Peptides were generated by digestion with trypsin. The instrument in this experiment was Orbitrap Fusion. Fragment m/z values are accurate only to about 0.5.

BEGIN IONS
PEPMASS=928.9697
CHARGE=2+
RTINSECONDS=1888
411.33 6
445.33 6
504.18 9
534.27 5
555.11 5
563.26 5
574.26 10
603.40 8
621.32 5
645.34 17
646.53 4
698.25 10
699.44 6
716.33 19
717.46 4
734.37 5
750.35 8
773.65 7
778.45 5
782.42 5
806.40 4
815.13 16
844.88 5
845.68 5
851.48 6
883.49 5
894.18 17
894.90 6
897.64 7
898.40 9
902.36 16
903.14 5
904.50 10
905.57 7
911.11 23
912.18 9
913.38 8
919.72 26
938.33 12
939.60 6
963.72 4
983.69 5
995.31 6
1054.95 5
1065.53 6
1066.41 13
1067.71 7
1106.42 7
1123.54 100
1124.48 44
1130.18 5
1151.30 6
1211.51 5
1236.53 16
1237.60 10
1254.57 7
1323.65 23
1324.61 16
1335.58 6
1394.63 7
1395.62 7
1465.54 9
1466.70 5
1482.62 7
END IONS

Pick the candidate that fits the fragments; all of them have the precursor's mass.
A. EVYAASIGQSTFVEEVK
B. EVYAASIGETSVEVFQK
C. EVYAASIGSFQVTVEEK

Answer: A
b and y ions matched to peaks: 19 for A, 11 for B and 12 for C.

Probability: 0.99
Ions assigned: 504.18 y4 | 750.35 y6 | 851.48 y7 | 938.33 y8 | 1066.41 y9 | 1123.54 y10 | 1236.53 y11 | 1323.65 y12 | 1394.63 y13 | 698.25 y13++ | 815.13 y15++ | 534.27 b5 | 621.32 b6 | 734.37 b7 | 1254.57 b12 | 1482.62 b14 | 1106.42 y10-NH3 | 445.33 b4-H2O | 716.33 b7-H2O | 902.36 b9-NH3 | 1335.58 b13-H2O | 1465.54 y14 or b14-NH3 | 919.72 parent-H2O++ | 717.46 b7-H2O isotope | 1124.48 y10 isotope | 1324.61 y12 isotope | 1395.62 y13 isotope